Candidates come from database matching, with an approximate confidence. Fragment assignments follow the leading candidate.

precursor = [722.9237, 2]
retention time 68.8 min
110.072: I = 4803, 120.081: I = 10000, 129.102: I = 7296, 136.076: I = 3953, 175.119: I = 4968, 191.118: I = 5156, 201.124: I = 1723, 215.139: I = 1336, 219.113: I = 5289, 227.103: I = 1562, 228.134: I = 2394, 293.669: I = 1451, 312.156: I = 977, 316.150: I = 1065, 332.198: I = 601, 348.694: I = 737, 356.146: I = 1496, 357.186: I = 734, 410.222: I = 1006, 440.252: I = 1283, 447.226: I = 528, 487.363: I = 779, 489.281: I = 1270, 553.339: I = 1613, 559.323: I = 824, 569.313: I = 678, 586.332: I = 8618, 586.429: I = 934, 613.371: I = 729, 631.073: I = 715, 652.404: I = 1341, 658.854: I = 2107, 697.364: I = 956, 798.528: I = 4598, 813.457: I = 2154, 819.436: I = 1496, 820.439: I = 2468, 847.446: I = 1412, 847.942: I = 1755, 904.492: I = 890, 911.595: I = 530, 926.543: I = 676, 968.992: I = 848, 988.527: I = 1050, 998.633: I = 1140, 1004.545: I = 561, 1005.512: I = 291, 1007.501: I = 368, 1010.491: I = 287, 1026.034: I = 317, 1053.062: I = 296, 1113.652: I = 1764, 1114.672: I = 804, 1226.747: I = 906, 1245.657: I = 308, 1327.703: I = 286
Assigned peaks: y4 = 487.363 | y5 = 586.429 | y8 = 911.595 | y9 = 998.633 | y10 = 1113.652 | y11 = 1226.747 | b2 = 219.113 | b3 = 332.198 | b4 = 447.226 | y1-H2O = 129.102 | a2 = 191.118 | internal PDV = 312.156 | internal LDS = 316.150 | internal PDVK = 440.252 | internal PDVKI = 553.339 | internal PDVKIV = 652.404 | immonium F = 120.081
Match: AFLDSLPDVKIVK - almost certain
Modified residues: none
Formula: C68H113N15O19
Theoretical neutral mass: 1443.8337 Da
Precursor mass error: -0.6 ppm
Matched intensity: 40%
Bond coverage: 6 of 12
From protein: UDP-N-acetylglucosamine--peptide N-acetylglucosaminyltransferase 110 kDa subunit (Ogt, Q8CGY8)
Protein's organism: Mus musculus
Observed mass: 1443.833 Da
Order taken from the database: A1-F2, L6-D8, K10-K13

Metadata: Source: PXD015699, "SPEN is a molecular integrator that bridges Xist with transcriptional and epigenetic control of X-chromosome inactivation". Sample: Mus musculus. The protease here was trypsin. Acquired on Q Exactive HF-X with HCD.